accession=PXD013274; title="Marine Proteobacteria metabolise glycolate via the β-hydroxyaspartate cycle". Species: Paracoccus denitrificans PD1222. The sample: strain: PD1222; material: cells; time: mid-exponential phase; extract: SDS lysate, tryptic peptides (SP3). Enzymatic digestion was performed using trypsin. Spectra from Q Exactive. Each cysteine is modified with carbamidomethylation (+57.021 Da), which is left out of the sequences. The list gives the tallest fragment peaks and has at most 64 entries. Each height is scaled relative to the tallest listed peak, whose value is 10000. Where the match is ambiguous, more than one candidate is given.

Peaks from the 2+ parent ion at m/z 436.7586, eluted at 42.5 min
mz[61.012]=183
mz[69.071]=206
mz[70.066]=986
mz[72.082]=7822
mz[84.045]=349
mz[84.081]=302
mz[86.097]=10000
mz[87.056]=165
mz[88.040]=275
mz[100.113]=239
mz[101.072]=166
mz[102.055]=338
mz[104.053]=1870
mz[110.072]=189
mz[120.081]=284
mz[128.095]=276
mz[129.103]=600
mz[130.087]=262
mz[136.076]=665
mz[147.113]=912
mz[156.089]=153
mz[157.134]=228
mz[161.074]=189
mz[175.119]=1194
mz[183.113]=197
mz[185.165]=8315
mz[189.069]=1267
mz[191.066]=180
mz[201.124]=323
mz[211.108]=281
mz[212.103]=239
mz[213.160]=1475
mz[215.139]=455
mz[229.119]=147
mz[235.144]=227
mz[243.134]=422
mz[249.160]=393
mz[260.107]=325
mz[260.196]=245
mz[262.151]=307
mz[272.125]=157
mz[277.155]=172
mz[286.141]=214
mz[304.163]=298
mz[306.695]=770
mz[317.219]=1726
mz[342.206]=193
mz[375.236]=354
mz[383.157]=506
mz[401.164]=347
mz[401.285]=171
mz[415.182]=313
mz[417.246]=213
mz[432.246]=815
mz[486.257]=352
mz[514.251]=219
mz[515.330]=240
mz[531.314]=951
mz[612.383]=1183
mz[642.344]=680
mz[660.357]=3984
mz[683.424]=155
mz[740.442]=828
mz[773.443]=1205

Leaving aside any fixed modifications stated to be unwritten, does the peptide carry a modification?
No, none to report.

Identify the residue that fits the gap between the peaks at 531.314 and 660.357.
Observed difference: 129.043. Matching residue: glutamate (E). Residue mass: 129.043.

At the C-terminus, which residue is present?
Lysine (K).

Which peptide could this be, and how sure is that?
VIEVDGLK [firm, 99%]

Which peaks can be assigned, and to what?
ion	m/z
y(1) +K	147.113
y(2) +L	260.196
y(3) +G	317.219
y(4) +D	432.246
y(5) +V	531.314
y(6) +E	660.357
y(7) +I	773.443
b(2) +VI	213.160
b(3) +E	342.206
y(1)-H2O	129.103
y(1)-NH3	130.087
y(6)-H2O	642.344
a(2)	185.165
int(EV-CO)	201.124
int(EV-H2O)	211.108
int(IE-CO)	215.139
int(EV)	229.119
int(IE)	243.134
int(VDG)	272.125
int(DGL)	286.141
int(EVDG)	401.164
immonium V	72.082
immonium E-H2O	84.045
immonium K-NH3	84.081
immonium L/I	86.097
immonium D	88.040
immonium E	102.055

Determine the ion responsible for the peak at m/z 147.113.
m/z 147.113 corresponds to y(1), i.e. the last residue (K), charge 1+.

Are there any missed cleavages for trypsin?
No site was missed.

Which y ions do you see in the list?
y1, y2, y3, y4, y5, y6 and y7.